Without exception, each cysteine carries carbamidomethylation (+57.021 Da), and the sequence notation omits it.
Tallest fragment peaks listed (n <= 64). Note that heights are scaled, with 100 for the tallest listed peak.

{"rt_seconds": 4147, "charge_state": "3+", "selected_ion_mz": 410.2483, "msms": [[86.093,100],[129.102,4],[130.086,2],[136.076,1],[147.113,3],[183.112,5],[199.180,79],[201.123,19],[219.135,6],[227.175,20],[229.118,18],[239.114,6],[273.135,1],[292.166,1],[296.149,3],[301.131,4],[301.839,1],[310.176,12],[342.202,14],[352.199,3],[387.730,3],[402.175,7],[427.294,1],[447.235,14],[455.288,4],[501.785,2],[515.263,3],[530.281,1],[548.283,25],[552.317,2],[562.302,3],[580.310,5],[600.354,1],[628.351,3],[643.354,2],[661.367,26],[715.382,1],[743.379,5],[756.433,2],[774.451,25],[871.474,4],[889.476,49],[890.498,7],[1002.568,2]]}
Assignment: LLIDLLTHYK - almost certain, 99%
Chemical formula: C59H97N13O15
Precursor mass error: +0.3 ppm
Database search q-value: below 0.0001
Protein: Importin N-terminal domain-containing protein (SMACR_04965, A0A8S8ZZS3)
Protein positions: 486-495
Residues the ladder does not order: none
Explained peaks: {"a(2)": 199.18, "y(7)": 889.48, "y(5)": 661.37, "y(6)": 774.45, "y(4)": 548.28, "b(2)": 227.18, "internal ID-CO": 201.12, "internal ID": 229.12, "y(3)": 447.24, "internal LID": 342.20, "y(2)": 310.18, "internal THY": 402.18, "internal TH": 239.11, "b(4)": 455.29, "y(1)-H2O": 129.10, "y(7)-H2O": 871.47, "internal HY": 301.13, "y(1)": 147.11, "internal LTHY": 515.26, "y(6) 2+": 387.73, "internal LTH": 352.20, "y(1)-NH3": 130.09, "y(5)-H2O": 643.35, "y(8)": 1002.57, "y(8) 2+": 501.79, "Imm-Y": 136.08, "internal HY-CO": 273.14, "a(4)": 427.29, "y(2)-H2O": 292.17}

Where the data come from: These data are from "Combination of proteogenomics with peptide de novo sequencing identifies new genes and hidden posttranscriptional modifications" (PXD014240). This sample is of Sordaria macrospora origin. Digestion of the proteins employed trypsin.